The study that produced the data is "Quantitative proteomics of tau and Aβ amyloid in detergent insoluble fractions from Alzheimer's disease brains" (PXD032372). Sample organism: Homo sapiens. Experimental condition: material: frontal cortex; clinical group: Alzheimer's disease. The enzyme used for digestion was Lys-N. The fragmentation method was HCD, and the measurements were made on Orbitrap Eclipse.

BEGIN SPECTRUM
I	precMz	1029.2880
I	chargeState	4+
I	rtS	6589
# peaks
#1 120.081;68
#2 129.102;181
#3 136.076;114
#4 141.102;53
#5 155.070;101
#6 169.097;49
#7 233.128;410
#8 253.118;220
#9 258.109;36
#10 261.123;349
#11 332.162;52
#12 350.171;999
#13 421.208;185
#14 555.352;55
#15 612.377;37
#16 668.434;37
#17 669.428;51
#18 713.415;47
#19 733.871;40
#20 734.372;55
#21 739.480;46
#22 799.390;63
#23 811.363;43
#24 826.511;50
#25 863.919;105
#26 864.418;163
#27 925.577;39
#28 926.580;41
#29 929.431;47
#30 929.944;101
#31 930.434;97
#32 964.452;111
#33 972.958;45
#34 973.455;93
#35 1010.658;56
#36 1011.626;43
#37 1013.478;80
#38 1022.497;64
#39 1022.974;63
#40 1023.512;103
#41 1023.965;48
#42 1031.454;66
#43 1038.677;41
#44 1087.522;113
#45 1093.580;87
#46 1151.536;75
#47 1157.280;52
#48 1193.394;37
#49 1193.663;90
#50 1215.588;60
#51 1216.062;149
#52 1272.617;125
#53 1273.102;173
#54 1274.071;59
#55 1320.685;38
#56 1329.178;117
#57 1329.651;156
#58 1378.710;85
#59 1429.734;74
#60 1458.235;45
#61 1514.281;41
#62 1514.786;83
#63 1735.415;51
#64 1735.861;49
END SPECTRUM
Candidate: KQFAPIHAEAPEFMEMSVEQEILVTGIKVVDLLAPYA (probable)
Mods: none
Formula: C189H297N43O55S2
Monoisotopic mass: 4113.1207 Da
Precursor error: +0.5 ppm
Backbone bonds with an ion: 10 of 36
Protein's organism: Homo sapiens
Fragment ions:
  253.118 y2
  350.171 y3
  421.208 y4
  1093.580 b10
  733.871 b13^2
  799.390 b14^2
  863.919 b15^2
  929.431 b16^2
  972.958 b17^2
  1022.497 b18^2
  332.162 y3-H2O
  120.081 b2-H2O^2
  964.452 b17-NH3^2
  1013.478 b18-H2O^2
  136.076 imm(Y)
  734.372 b13^2 13C
  864.418 b15^2 13C
  973.455 b17^2 13C